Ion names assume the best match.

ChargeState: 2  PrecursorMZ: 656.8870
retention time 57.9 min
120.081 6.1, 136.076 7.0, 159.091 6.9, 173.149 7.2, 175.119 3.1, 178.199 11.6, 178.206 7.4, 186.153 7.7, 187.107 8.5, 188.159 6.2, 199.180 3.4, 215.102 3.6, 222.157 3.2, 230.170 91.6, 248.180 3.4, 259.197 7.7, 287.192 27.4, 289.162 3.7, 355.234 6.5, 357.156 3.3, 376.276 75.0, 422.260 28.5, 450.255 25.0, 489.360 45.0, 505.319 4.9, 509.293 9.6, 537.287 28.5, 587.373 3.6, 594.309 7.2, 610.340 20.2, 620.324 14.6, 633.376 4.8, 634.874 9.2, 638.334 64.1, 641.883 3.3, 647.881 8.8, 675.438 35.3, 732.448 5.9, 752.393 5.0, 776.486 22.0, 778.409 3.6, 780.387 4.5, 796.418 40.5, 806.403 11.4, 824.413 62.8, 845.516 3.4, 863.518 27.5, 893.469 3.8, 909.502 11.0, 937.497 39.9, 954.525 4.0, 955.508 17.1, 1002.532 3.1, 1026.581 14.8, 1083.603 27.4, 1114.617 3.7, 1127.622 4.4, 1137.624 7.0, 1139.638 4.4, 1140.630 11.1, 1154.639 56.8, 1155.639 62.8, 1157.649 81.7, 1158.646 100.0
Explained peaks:
y1	376.28
y2	489.36
y3	675.44
y4	776.49
y5	863.52
y6	1026.58
b1	287.19
b2	450.26
b3	537.29
b4	638.33
b5	824.41
b6	937.50
y5-H2O	845.52
b4-H2O	620.32
b5-H2O	806.40
a1	259.20
a2	422.26
a3	509.29
a4	610.34
a5	796.42
a6	909.50
precursor-H2O²⁺	647.88
immonium Y	136.08
immonium W	159.09
whole tag	230.17
Best hit: (tmt)-GYSTWLK(tmt) [0.99]
Modified residues: a TMT 6/10/11-plex tag on the N-terminus and a TMT 6/10/11-plex tag on K7; Theoretical neutral mass: 1311.7593 Da; Matched intensity: 58%; Bonds covered: 6 of 6; Protein match: Radixin (Rdx, P26043); Position in protein: 54-60; Protein's organism: Mus musculus; Measured neutral mass: 1311.759 Da

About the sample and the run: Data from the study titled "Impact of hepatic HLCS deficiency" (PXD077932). The origin of the sample is Mus musculus. Sample conditions: run type: fraction series; material: liver; genotype: Hlcs floxed; time: 24 h fasted; tmt mix: eGFP-injected control and iCre-injected Hlcs liver knockout; fraction: 11. Proteolysis was carried out with trypsin. MS instrument: Orbitrap Fusion Lumos | fragmentation: HCD.